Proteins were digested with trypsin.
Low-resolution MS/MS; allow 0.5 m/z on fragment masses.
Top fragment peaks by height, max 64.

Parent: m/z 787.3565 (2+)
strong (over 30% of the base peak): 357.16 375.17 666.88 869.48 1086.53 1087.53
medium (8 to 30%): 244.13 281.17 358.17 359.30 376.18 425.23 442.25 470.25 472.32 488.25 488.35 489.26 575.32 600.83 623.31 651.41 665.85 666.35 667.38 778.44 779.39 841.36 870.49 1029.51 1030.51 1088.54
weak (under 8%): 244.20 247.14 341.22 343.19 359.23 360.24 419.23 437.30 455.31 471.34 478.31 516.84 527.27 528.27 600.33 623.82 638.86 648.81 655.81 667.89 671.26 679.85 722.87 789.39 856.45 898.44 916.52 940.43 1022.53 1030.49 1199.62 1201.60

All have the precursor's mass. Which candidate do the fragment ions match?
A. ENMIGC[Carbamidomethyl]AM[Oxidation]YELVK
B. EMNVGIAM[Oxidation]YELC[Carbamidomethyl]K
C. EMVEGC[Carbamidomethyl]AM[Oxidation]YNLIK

(A)
A count of matched b and y ions gives 13 for A, 4 for B and 5 for C.

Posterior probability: 0.99
Peak annotations: b2 = 244.13 | y3-18 = 341.22 | b3-18 = 357.16 | y3 = 359.30 | b3 = 375.17 | b3 iso1 = 376.18 | b4-18 = 470.25 | b4 or y4 = 488.25 | b5-18 = 527.27 | y10^2 = 600.33 | y5 = 651.41 | y11^2 = 665.85 | y12^2 = 722.87 | precursor-18^2 = 778.44 | y7 = 869.48 | y7 iso1 = 870.49 | y8 = 1029.51 | y8 iso1 = 1030.49 | y9 = 1086.53 | y9 iso1 = 1087.53 | y10 = 1199.62